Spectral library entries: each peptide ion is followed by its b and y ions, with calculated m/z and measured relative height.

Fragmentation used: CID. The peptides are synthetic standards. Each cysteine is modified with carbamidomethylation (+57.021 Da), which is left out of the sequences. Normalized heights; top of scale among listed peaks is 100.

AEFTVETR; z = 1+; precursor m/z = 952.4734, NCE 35
276.167 12 y2+
348.155 2 b3+
405.209 2 y3+
449.203 6 b4+
504.278 3 y4+
548.271 1 b5+
605.325 4 y5+
677.314 2 b6+
752.394 100 y6+
881.436 1 y7+

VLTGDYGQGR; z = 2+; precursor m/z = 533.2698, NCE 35
213.160 19 b2+
232.140 4 y2+
314.207 9 b3+
360.199 2 y3+
371.229 1 b4+
417.220 15 y4+
427.194 54 y8++
483.736 10 y9++
486.256 7 b5+
580.284 15 y5+
649.319 6 b6+
695.311 8 y6+
706.341 1 b7+
752.332 26 y7+
834.399 3 b8+
853.380 100 y8+
966.464 2 y9+

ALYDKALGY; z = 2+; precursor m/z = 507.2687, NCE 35
182.081 9 y1+
185.128 20 b2+
239.103 17 y2+
348.192 6 b3+
352.187 3 y3+
415.208 24 y7++
416.732 2 b8++
423.224 2 y4+
463.219 3 b4+
471.750 5 y8++
551.319 5 y5+
591.314 3 b5+
662.351 4 b6+
666.346 21 y6+
775.435 28 b7+
829.409 100 y7+
832.456 14 b8+

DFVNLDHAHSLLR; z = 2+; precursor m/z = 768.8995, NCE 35
263.103 7 b2+
288.203 6 y2+
362.171 7 b3+
401.287 6 y3+
417.241 9 y7++
474.754 3 y8++
476.214 6 b4+
488.319 28 y4+
531.296 10 y9++
568.760 3 b10++
588.318 38 y10++
589.298 16 b5+
625.378 46 y5+
637.852 32 y11++
681.844 6 b12++
696.415 43 y6+
704.325 15 b6+
711.386 79 y12++
833.474 100 y7+
841.384 18 b7+
912.421 25 b8+
948.501 65 y8+
1049.480 16 b9+
1061.585 16 y9+
1136.512 6 b10+
1175.628 24 y10+
1249.596 3 b11+
1274.696 3 y11+
1362.680 16 b12+

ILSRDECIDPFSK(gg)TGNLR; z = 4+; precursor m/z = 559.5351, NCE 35
227.175 4 b2+
378.540 2 y9+++
402.246 2 y3+
437.708 3 b7++
445.246 3 y7++
459.267 4 y4+
494.250 2 b8++
507.921 1 y12+++
518.780 1 y8++
550.935 9 y13+++
551.763 10 b9++
567.307 21 y9++
624.820 8 y10++
641.311 2 y15+++
670.322 100 y16+++
673.824 3 b11++
681.362 4 y11++
708.016 28 y17+++
714.378 1 b6+
717.340 2 b12++
761.378 2 y12++
874.409 2 b7+
889.485 2 y7+

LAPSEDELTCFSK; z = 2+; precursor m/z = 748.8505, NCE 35
541.244 3 y4+
642.292 4 y5+
656.790 100 y11++
692.308 2 y12++
755.376 2 y6+
855.409 2 b8+
884.418 2 y7+
956.457 1 b9+
999.445 3 y8+
1128.488 2 y9+
1215.520 2 y10+
1312.573 4 y11+

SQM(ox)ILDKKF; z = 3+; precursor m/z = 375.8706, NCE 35
166.086 3 y1+
211.642 8 y3++
216.098 11 b2+
269.155 3 y4++
294.181 1 y2+
325.697 4 y5++
382.239 5 y6++
422.276 4 y3+
455.757 100 y7++
476.217 4 b4+
480.763 3 b8++
519.786 16 y8++
537.303 7 y4+
650.387 3 y5+

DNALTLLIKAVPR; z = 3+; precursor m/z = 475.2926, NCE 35
175.119 4 y1+
186.124 1 y3++
221.642 1 y4++
272.172 64 y2+
285.690 1 y5++
301.114 4 b3+
371.240 33 y3+
414.198 5 b4+
442.277 70 y4+
491.800 16 b9++
505.840 2 y9++
515.246 3 b5+
527.319 13 b10++
562.382 100 y10++
576.853 13 b11++
597.900 2 y11++
628.330 9 b6+
654.922 2 y12++
683.456 3 y6+
741.414 11 b7+
796.540 1 y7+
854.498 2 b8+
1053.630 3 b10+

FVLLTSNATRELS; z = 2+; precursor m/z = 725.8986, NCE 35
348.177 1 y3+
360.228 1 b3+
473.312 1 b4+
504.278 1 y4+
552.314 6 b10++
574.360 1 b5+
602.830 3 y11++
605.325 2 y5+
616.835 100 b11++
661.392 2 b6+
673.377 42 b12++
676.362 1 y6+
846.472 1 b8+
877.437 2 y8+
947.520 1 b9+
978.485 3 y9+
1103.621 7 b10+
1232.663 18 b11+

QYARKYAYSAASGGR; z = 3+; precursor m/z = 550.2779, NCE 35
175.119 3 y1+
289.162 16 y3+
292.129 3 b2+
303.154 2 y7++
324.185 1 b5++
363.166 4 b3+
376.194 60 y4+
384.685 4 y8++
405.716 8 b6++
420.204 4 y9++
441.235 8 b7++
447.231 100 y5+
501.736 13 y10++
518.268 86 y6+
519.267 24 b4+
522.767 12 b8++
565.783 2 y11++
566.283 4 b9++
601.801 5 b10++
605.300 94 y7+
637.320 11 b11++
643.834 5 y12++
647.362 12 b5+
679.352 26 y13++
680.836 8 b12++
709.347 2 b13++
737.857 11 b14++
760.884 11 y14++
768.363 46 y8+
810.426 2 b6+
839.401 19 y9+
881.463 6 b7+
1002.464 4 y10+
1044.526 1 b8+

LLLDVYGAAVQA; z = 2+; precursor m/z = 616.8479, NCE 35
218.114 17 y2+
227.175 3 b2+
317.182 10 y3+
340.259 4 b3+
388.219 29 y4+
455.286 11 b4+
516.278 39 y6+
554.355 100 b5+
679.341 94 y7+
717.418 36 b6+
774.440 4 b7+
778.409 10 y8+
845.477 54 b8+
893.436 6 y9+
916.514 34 b9+
1006.520 2 y10+
1015.582 40 b10+
1143.641 2 b11+

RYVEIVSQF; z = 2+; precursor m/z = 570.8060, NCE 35
166.086 2 y1+
294.145 7 y2+
320.172 9 b2+
331.187 2 b5++
381.177 58 y3+
419.240 4 b3+
424.237 19 b7++
480.245 26 y4+
488.267 15 b8++
548.283 10 b4+
593.329 4 y5+
661.367 48 b5+
722.372 3 y6+
760.435 100 b6+
821.440 1 y7+
847.467 16 b7+
975.526 21 b8+

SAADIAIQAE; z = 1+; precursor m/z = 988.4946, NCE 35
345.140 1 b4+
347.156 1 y3+
458.225 3 b5+
460.240 3 y4+
529.262 28 b6+
531.277 8 y5+
642.346 63 b7+
644.361 3 y6+
759.388 2 y7+
770.404 50 b8+
830.425 3 y8+
841.441 100 b9+
901.463 1 y9+